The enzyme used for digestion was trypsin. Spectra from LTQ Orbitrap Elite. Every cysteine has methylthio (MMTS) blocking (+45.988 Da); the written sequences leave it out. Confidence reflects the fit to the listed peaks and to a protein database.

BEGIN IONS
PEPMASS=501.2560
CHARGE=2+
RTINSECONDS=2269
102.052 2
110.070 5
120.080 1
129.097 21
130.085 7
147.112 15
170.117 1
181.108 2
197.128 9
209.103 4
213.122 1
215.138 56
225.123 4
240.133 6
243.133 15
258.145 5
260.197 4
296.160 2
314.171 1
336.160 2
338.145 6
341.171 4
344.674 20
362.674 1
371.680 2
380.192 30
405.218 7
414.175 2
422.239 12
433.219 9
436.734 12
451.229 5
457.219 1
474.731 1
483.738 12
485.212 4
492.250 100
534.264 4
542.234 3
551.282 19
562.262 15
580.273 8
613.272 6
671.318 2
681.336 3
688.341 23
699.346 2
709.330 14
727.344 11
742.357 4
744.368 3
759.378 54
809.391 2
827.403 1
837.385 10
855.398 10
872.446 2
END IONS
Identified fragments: 147.112 -> y(1) +K, 422.239 -> y(3) +FQ, 551.282 -> y(4) +E, 688.341 -> y(5) +H, 344.674 -> y(5)++, 759.378 -> y(6) +A, 380.192 -> y(6)++, 436.734 -> y(7)++ +I, 243.133 -> b(2) +EI, 314.171 -> b(3) +A, 451.229 -> b(4) +H, 580.273 -> b(5) +E, 727.344 -> b(6) +F, 855.398 -> b(7) +Q, 130.085 -> y(1)-NH3, 258.145 -> y(2)-NH3, 671.318 -> y(5)-NH3, 336.160 -> y(5)-NH3++, 742.357 -> y(6)-NH3, 371.680 -> y(6)-NH3++, 225.123 -> b(2)-H2O, 296.160 -> b(3)-H2O, 433.219 -> b(4)-H2O, 562.262 -> b(5)-H2O, 709.330 -> b(6)-H2O, 837.385 -> b(7)-H2O, 215.138 -> a(2), 699.346 -> a(6), 827.403 -> a(7), 492.250 -> prec-H2O++, 181.108 -> int AH-CO, 209.103 -> int AH, 338.145 -> int AHE, 414.175 -> int HEF, 485.212 -> int AHEF, 542.234 -> int HEFQ, 110.070 -> H immonium, 120.080 -> F immonium
Top candidate: EIAHEFQK - 99%
Modifications: none | Formula: C45H68N12O14 | Calculated monoisotopic mass: 1000.4978 Da | Precursor error: -0.3 ppm | Share of listed intensity explained: 84% | Cleavages seen: 7 of 7 | Order not shown by the fragments: none